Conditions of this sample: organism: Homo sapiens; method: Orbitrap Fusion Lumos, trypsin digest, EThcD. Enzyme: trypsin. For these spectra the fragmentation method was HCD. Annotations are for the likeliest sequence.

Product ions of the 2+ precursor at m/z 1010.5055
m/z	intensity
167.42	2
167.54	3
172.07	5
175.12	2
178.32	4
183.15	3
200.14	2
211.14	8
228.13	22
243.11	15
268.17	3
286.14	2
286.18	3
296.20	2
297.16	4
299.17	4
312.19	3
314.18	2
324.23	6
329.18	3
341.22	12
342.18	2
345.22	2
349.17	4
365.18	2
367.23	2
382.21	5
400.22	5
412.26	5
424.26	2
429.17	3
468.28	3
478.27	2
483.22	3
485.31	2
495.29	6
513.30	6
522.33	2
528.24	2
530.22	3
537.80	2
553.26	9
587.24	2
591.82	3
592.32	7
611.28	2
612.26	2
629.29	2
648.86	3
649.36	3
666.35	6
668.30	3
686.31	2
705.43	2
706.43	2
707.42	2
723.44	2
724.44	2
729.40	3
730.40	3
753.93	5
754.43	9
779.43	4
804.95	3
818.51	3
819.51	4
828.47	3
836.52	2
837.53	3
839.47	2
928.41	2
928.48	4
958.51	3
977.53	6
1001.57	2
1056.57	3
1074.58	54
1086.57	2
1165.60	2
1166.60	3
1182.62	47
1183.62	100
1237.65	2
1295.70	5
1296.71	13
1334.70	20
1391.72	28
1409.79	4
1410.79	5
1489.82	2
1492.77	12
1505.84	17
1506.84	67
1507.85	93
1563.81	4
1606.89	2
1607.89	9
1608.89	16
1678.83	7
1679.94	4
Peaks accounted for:
349.17	y3
553.26	y5
666.35	y6
779.43	y7
977.53	y9
1074.58	y10
537.80	y10^2
1237.65	y11
1334.70	y12
1391.72	y13
1492.77	y14
1563.81	y15
1678.83	y16
172.07	b2
243.11	b3
342.18	b4
528.24	b6
629.29	b7
686.31	b8
1056.57	y10-18
611.28	b7-18
612.26	b7-17
668.30	b8-18
928.41	b10-18
314.18	a4
286.14	int(AVD)
312.19	int(PTL)
522.33	int(PPTLL)
Top candidate: GNAVDATGPYPPTLLGFSDK [99%]
Molecular formula: C91H138N22O30 | Calculated monoisotopic mass: 2018.9949 Da | Precursor mass error: +0.8 ppm | Intensity explained: 26% | Bonds covered: 14 of 19 | Measured neutral mass: 2018.996 Da
Apparently also in the isolation window: LNLATPLLPQEVQQQGIR, 2+, precursor 1009.57. Ions: y1 175.12, b2 228.13, b3 341.22, y3 345.22, b4 412.26, b5 513.30, b7 723.44, y6 729.40, y7 828.47, b8 836.52, y10 1182.62, y11 1295.70, y13 1505.84, y14 1606.89